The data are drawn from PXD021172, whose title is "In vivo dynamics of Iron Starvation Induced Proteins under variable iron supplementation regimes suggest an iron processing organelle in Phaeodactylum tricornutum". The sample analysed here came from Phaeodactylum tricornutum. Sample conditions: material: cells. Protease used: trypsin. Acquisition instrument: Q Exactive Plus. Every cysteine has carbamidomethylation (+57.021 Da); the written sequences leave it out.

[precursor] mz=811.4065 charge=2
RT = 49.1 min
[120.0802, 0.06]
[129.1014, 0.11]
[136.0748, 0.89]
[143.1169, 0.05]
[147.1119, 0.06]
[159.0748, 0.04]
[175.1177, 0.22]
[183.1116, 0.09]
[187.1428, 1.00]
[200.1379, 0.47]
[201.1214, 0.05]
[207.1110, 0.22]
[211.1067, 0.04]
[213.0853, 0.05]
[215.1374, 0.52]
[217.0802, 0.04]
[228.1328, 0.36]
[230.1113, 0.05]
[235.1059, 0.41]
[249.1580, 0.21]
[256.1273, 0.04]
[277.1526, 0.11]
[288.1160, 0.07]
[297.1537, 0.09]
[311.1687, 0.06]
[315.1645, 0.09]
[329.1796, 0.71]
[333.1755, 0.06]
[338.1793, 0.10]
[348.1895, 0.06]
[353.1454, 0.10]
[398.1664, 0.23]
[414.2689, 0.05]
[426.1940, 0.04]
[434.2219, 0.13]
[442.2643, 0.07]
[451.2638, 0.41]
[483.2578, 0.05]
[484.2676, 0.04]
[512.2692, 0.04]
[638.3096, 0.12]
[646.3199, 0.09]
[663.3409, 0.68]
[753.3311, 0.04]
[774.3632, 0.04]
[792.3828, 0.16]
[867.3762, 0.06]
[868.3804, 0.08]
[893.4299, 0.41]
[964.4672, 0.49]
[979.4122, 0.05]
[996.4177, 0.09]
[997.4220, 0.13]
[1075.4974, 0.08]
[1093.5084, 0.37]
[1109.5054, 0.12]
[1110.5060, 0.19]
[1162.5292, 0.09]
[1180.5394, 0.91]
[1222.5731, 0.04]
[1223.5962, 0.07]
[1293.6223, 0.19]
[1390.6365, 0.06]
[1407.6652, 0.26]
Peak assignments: {"y(1) +R": 175.1177, "y(2) +Y": 338.1793, "y(3) +I": 451.2638, "y(5) +PD": 663.3409, "y(6) +E": 792.3828, "y(7) +T": 893.4299, "y(8) +A": 964.4672, "y(9) +E": 1093.5084, "y(10) +S": 1180.5394, "y(11) +L": 1293.6223, "y(12) +N": 1407.6652, "b(2) +TI": 215.1374, "b(3) +N": 329.1796, "b(4) +L": 442.2643, "y(5)-NH3": 646.3199, "y(9)-H2O": 1075.4974, "y(10)-H2O": 1162.5292, "y(11)-H2O 2+": 638.3096, "y(12)-NH3": 1390.6365, "b(3)-H2O": 311.1687, "b(5)-NH3": 512.2692, "a(2)": 187.1428, "a(4)": 414.2689, "int LS-H2O": 183.1116, "int IN-CO": 200.1379, "int LS": 201.1214, "int PD": 213.0853, "int SE": 217.0802, "int IN": 228.1328, "int IY-CO": 249.1580, "int IY": 277.1526, "int SEA": 288.1160, "int NLS-H2O": 297.1537, "int NLS": 315.1645, "immonium Y": 136.0748}
First choice: TINLSEATEPDIYR (confidence 99%)
Modified residues: none
Formula: C70H112N18O26
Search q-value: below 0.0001
Taxon: Phaeodactylum tricornutum
Neutral mass: 1620.798 Da